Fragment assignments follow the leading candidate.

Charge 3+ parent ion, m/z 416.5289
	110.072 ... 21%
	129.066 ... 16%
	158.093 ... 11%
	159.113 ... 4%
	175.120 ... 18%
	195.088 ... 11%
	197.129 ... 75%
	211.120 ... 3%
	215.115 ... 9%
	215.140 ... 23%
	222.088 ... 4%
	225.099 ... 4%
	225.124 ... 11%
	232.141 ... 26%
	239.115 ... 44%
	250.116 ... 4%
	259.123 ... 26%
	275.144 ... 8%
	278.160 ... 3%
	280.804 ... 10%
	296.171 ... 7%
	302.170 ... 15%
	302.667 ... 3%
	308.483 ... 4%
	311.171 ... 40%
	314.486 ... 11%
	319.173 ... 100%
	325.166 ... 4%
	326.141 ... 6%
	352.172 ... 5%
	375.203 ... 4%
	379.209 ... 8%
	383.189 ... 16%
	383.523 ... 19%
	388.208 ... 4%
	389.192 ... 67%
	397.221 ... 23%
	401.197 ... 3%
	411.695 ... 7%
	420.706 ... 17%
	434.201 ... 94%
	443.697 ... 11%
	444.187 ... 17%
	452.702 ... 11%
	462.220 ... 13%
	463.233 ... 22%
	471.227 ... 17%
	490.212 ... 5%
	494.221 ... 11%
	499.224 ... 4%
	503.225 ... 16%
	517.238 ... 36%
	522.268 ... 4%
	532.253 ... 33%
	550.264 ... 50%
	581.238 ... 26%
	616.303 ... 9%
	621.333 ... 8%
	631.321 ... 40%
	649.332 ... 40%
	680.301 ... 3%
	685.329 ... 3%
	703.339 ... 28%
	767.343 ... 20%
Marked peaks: y(1) +R (175.120), y(2) +G (232.141), y(3) +S (319.173), y(4) +D (434.201), y(5) +M[Oxidation] (581.238), y(6) +V (680.301), y(7) +S (767.343), y(8)++ +H (452.702), y(9)++ +T (503.225), y(1)-NH3 (158.093), y(2)-NH3 (215.115), y(5)-CH4SO (517.238), y(6)-CH4SO (616.303), y(7)-CH4SO (703.339), y(8)-CH4SO++ (420.706), y(8)-H2O++ (443.697), y(8)-NH3++ (444.187), y(9)-CH4SO++ (471.227), y(9)-H2O++ (494.221), b(2)-H2O (225.124), b(4)-H2O (463.233), b(5)-H2O (550.264), b(6)-H2O (649.332), b(6)-H2O++ (325.166), a(2) (215.140), int(TH-CO) (211.120), int(HS) (225.099), int(TH) (239.115), imm(H) (110.072)
Likeliest peptide: EITHSVM[Oxidation]DSGR, 99%
PTMs: oxidation on M7 | Elemental formula: C49H82N16O20S | Intensity explained: 58% | Bonds covered: 9 of 10 | Source protein: Protein DDI1 homolog 1 (DDI1, Q8WTU0) | Location: 383-393 | Organism: Homo sapiens | Neutral mass: 1246.565 Da

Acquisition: Sample species: Homo sapiens. Enzymatic digestion was performed using trypsin. Peptide fragmentation: HCD.